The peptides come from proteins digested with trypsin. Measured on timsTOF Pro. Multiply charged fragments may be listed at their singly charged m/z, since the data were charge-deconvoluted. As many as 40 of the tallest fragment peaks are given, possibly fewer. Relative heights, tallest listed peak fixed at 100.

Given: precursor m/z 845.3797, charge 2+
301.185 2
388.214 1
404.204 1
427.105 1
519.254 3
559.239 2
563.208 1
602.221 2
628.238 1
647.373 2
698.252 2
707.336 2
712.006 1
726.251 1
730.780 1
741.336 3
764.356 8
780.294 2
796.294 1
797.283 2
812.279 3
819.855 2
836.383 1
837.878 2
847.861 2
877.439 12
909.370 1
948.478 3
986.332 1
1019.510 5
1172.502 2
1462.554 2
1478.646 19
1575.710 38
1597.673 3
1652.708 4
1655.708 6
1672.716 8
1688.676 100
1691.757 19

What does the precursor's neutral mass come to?
Result 1688.745 Da; calc: (m/z − 1.00728) × 2.

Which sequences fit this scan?
NPPSC[Carbamidomethyl]DAALGSTMSGPK
Assignment confidence: 0.99

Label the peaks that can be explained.
| m/z | ion |
|---|---|
| 301.185 | y3+ |
| 388.214 | y4+ |
| 519.254 | y5+ |
| 602.221 | int PSC[Carbamidomethyl]DAA |
| 628.238 | int PPSC[Carbamidomethyl]DA |
| 707.336 | y7+ |
| 764.356 | y8+ |
| 796.294 | b8-NH3+ |
| 836.383 | prec-H2O++ |
| 877.439 | y9+ |
| 909.370 | b9-NH3+ |
| 948.478 | y10+ |
| 1019.510 | y11+ |
| 1478.646 | y15+ |
| 1575.710 | y16+ |

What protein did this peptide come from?
Zonadhesin (Zan, O88799), residues 1466 to 1482 (other genes whose proteins hold it: 1).

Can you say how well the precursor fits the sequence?
Since the calculated m/z is 845.3822, the error works out to -2.9 ppm.